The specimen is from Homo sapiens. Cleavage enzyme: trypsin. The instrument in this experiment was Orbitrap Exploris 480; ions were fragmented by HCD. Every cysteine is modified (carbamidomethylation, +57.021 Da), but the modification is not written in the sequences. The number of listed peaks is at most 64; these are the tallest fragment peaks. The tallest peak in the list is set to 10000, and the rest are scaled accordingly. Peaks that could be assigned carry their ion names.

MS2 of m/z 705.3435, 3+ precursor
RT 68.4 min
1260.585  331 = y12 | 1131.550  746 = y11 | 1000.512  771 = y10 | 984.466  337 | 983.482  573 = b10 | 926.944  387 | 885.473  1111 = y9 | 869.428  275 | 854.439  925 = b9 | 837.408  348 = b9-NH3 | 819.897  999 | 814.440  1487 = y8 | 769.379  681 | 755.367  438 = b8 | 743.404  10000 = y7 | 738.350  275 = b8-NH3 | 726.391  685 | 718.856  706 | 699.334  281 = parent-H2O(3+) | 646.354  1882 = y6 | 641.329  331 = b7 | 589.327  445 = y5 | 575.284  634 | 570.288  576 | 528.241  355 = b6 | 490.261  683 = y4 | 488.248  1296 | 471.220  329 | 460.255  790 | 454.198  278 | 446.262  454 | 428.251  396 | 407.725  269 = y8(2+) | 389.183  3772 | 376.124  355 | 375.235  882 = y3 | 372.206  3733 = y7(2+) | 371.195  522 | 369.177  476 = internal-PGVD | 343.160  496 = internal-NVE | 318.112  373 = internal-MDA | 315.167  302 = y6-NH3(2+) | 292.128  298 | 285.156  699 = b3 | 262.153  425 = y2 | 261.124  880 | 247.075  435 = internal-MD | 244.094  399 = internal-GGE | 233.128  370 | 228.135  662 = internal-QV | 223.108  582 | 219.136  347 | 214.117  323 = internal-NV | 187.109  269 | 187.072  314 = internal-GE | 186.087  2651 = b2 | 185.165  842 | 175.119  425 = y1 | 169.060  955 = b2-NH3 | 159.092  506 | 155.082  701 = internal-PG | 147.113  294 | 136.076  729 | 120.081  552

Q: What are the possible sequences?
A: GQVGGEINVEMDAAPGVDLSR
How sure: 99%

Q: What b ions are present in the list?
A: b2, b3, b6, b7, b8, b9 and b10.

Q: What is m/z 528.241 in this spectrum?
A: The peak at m/z 528.241 is assigned to b6, which represents the first 6 residues (GQVGGE), charge 1+.

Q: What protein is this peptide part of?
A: Keratin, type I cytoskeletal 17 (KRT17, Q04695), residues 231 to 251.